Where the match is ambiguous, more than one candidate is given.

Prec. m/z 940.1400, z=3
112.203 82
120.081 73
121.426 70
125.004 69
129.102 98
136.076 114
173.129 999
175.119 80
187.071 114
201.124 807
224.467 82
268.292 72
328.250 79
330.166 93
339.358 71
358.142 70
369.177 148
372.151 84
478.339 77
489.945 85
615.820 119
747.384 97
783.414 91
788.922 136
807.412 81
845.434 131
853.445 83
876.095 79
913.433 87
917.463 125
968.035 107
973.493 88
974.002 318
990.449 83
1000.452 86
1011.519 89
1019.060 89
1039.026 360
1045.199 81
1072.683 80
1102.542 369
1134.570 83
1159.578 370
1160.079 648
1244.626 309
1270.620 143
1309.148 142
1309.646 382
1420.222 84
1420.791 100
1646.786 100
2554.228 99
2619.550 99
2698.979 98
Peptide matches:
- SLEGLNQELEEVFVKEQGEEELLR selected as M+1 [70%]
- SLEGLN[Deamidated]QELEEVFVKEQGEEELLR [10%]
- SLEGLNQ[Deamidated]ELEEVFVKEQGEEELLR [10%]
Species: Homo sapiens; Measured neutral mass: 2817.398 Da (M+1 peak)
Fragment matches (best match): [(175.119, "y1"), (845.434, "y7"), (973.493, "y8"), (1102.542, "y9"), (615.820, "y10++"), (917.463, "y15++"), (974.002, "y16++"), (1159.578, "y19++"), (1244.626, "y21++"), (1309.148, "y22++"), (201.124, "b2"), (330.166, "b3"), (369.177, "b4-H2O"), (173.129, "a2"), (187.071, "int(EG)"), (372.151, "int(NQE)"), (120.081, "imm(F)"), (1160.079, "y19++ iso1"), (1309.646, "y22++ iso1")]

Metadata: Material from Homo sapiens was analysed. Sample conditions: strain: K562; material: cytoplasmic fraction; extract: total protein; method: nanoLC-MS/MS Q Exactive Plus, data-dependent. Proteolysis: trypsin. Which fragmentation method? HCD.